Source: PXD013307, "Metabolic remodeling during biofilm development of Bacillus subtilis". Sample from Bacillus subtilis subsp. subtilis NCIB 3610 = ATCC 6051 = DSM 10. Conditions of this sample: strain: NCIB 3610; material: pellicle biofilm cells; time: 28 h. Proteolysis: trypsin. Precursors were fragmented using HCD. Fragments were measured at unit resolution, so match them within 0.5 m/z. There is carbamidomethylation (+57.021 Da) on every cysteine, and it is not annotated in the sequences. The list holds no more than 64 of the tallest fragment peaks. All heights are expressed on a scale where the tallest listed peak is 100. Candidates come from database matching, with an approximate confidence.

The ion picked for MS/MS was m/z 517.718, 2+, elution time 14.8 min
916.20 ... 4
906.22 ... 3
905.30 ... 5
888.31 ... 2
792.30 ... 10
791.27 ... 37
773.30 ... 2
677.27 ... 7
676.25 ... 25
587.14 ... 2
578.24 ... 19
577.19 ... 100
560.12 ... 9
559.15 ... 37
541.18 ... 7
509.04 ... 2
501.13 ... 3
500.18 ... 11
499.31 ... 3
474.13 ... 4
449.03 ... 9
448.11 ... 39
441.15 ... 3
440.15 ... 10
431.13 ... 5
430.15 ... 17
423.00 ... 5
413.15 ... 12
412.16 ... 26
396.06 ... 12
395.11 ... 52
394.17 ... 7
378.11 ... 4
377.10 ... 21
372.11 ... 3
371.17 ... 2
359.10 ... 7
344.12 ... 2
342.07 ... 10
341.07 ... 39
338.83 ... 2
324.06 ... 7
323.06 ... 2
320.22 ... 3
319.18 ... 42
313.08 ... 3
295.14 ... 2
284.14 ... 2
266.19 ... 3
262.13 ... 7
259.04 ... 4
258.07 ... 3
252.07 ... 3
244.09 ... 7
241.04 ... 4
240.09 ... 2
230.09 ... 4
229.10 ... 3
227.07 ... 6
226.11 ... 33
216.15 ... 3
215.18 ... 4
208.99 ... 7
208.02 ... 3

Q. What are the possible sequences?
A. ENDVEEGDK
Estimated confidence: near certain

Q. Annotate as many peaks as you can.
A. {"262.13": "y2", "319.18": "y3", "448.11": "y4", "577.19": "y5", "676.25": "y6", "791.27": "y7", "905.30": "y8", "359.10": "b3", "587.14": "b5", "226.11": "b2-H2O", "341.07": "b3-H2O", "440.15": "b4-H2O", "430.15": "y4-H2O or a4", "449.03": "y4 isotope", "578.24": "y5 isotope", "677.27": "y6 isotope", "792.30": "y7 isotope", "906.22": "y8 isotope"}